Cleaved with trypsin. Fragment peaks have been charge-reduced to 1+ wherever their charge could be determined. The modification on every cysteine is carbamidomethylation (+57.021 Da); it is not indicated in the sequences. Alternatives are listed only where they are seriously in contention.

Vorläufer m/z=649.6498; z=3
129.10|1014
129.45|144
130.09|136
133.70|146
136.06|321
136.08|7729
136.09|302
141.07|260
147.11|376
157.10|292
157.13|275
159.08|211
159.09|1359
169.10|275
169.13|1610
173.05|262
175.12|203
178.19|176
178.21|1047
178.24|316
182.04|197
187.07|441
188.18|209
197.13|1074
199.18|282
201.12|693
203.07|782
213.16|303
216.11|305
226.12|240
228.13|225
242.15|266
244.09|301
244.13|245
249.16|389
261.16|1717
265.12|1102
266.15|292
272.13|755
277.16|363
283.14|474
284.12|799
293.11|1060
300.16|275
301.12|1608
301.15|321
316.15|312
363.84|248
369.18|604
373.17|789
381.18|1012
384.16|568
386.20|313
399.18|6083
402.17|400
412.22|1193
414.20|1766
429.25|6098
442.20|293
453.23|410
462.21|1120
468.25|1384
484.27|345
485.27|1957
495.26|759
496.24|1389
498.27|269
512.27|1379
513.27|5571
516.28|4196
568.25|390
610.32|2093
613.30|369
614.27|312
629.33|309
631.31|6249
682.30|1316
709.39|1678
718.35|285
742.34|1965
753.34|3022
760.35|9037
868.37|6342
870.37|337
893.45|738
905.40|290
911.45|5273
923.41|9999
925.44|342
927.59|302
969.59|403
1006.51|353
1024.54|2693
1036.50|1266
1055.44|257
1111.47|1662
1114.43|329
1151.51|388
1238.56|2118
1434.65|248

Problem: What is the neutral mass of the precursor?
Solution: 1945.928 Da, the result of (m/z minus 1.00728) times 3.

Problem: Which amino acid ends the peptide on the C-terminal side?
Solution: The residue is lysine (K).

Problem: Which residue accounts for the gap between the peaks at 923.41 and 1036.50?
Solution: That is a gap of 113.09, so it matches leucine or isoleucine (L/I) (residue mass 113.08).

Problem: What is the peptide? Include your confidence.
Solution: VGDQLPVSDLYEDSPANK
Posterior probability: 99%

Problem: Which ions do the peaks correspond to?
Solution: 129.10: a2 | 130.09: y1-17 | 136.08: immonium Y | 147.11: y1 | 157.10: b2 | 169.10: PA internal | 169.13: PV-28 internal | 173.05: GD internal | 197.13: PV internal | 203.07: SD internal | 242.15: QL internal | 244.13: a3 | 249.16: LY-28 internal | 261.16: y2 | 265.12: YE-28 internal | 272.13: b3 | 277.16: LY internal | 283.14: PAN internal | 293.11: YE internal | 301.12: GDQ internal | 316.15: SDL internal | 412.22: y4-17 | 414.20: GDQL internal | 429.25: y4 | 462.21: y8(2+) | 485.27: a5 | 495.26: b5-18 | 496.24: b5-17 | 498.27: y5-18 | 512.27: PVSDL internal | 513.27: b5 | 516.28: y5 | 610.32: b6 | 613.30: y6-18 | 614.27: y6-17 | 631.31: y6 | 709.39: b7 | 742.34: y7-18 | 760.35: y7 | 893.45: b9-18 | 905.40: y8-18 | 911.45: b9 | 923.41: y8 | 1024.54: b10 | 1036.50: y9 | 1238.56: y11

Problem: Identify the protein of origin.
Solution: Peroxiredoxin-5 (LOC113497711, A0A7E5VYL1, Trichoplusia ni), residues 38 to 55.

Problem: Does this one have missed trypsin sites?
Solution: None present.